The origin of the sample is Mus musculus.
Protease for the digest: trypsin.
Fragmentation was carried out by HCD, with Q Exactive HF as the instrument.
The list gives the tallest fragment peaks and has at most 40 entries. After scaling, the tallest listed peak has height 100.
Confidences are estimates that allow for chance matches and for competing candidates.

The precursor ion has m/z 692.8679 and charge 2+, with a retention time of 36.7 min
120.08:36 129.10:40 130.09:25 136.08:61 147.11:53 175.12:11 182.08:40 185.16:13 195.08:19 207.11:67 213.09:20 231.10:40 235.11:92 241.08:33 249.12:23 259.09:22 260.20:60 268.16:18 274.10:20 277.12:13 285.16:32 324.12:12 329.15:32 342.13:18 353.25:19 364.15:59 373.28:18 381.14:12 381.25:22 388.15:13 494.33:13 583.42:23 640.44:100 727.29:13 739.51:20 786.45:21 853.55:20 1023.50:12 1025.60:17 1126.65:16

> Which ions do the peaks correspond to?
147.11 [y1 +K] | 260.20 [y2 +I] | 373.28 [y3 +I] | 583.42 [y5 +PL] | 640.44 [y6 +G] | 739.51 [y7 +V] | 853.55 [y8 +N] | 1025.60 [y10 +GD] | 1126.65 [y11 +T] | 259.09 [b2 +EE] | 129.10 [y1-H2O] | 130.09 [y1-NH3] | 241.08 [b2-H2O] | 342.13 [b3-H2O] | 727.29 [b7-H2O] | 231.10 [a2] | 268.16 [internal GPL] | 274.10 [internal TGD] | 381.25 [internal GPLI] | 388.15 [internal TGDN]

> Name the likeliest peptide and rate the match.
1. EETGDNVGPLIIK, very strong, 99%